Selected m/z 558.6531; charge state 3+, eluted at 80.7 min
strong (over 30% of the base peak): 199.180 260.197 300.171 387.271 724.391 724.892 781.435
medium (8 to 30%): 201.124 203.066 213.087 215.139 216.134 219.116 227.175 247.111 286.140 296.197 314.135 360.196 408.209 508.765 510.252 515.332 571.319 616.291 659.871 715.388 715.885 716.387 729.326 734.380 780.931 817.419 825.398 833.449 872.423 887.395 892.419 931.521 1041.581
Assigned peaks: a2 (199.180); y2-H2O (216.134); b2 (227.175); y4 (408.209); y12^2 (659.871); y13-H2O^2 (715.388); y13-H2O^2 iso1 (715.885); y13-H2O^2 iso2 (716.387); y13^2 (724.391); y13^2 iso1 (724.892); y14^2 (780.931)
Candidate peptides:
1) LLETSRPIKLDSSSK (prob. 90%)
Elemental formula: C72H128N20O25
Calculated monoisotopic mass: 1672.9359 Da
Error: +0.9 ppm
Protein: Uncharacterized protein (CT0880, Q8KE13)
Location: 64-78
Species: Chlorobaculum tepidum
Neutral mass: 1672.937 Da
Residues the ladder does not order: T4-D11, S12-K15

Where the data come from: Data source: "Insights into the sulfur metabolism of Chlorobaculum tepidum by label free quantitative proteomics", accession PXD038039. Sample species: Chlorobaculum tepidum TLS. The sample: material: whole cell lysate; time: 40 hours post incubation. Peptides were produced with trypsin as the protease. Fragmentation = HCD.